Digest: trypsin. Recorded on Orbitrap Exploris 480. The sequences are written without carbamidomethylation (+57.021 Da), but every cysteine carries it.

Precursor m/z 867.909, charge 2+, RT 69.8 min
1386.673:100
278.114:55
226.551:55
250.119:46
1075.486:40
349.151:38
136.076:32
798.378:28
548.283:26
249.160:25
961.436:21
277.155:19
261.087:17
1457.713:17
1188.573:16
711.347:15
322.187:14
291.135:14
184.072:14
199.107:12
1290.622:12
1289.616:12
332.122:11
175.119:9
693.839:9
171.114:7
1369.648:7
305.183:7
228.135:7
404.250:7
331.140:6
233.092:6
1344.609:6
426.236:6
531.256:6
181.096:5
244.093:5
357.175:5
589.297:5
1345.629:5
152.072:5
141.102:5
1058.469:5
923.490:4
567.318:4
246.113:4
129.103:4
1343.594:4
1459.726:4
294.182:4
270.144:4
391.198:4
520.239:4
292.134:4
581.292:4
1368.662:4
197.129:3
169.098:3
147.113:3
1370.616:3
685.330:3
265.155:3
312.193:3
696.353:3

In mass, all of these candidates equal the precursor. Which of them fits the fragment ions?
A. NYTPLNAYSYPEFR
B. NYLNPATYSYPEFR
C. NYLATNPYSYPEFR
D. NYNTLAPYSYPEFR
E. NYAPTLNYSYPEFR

E
Match counts for b and y ions: 9 for A, 10 for B, 10 for C, 8 for D and 14 for E.

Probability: 99%
Assigned peaks: 175.119 = y1, 322.187 = y2, 548.283 = y4, 711.347 = y5, 798.378 = y6, 961.436 = y7, 1075.486 = y8, 1188.573 = y9, 1289.616 = y10, 1386.673 = y11, 693.839 = y11++, 1457.713 = y12, 278.114 = b2, 349.151 = b3, 531.256 = y4-NH3, 1368.662 = y11-H2O, 1369.648 = y11-NH3, 685.330 = y11-NH3++, 261.087 = b2-NH3, 331.140 = b3-H2O, 332.122 = b3-NH3, 250.119 = a2, 141.102 = internal AP-CO, 169.098 = internal AP, 171.114 = internal PT-CO, 181.096 = internal PT-H2O, 199.107 = internal PT, 228.135 = internal LN, 270.144 = internal APT, 294.182 = internal PTL-H2O, 312.193 = internal PTL, 391.198 = internal LNY, 426.236 = internal PTLN, 589.297 = internal PTLNY, 136.076 = Imm-Y, 1290.622 = y10 iso1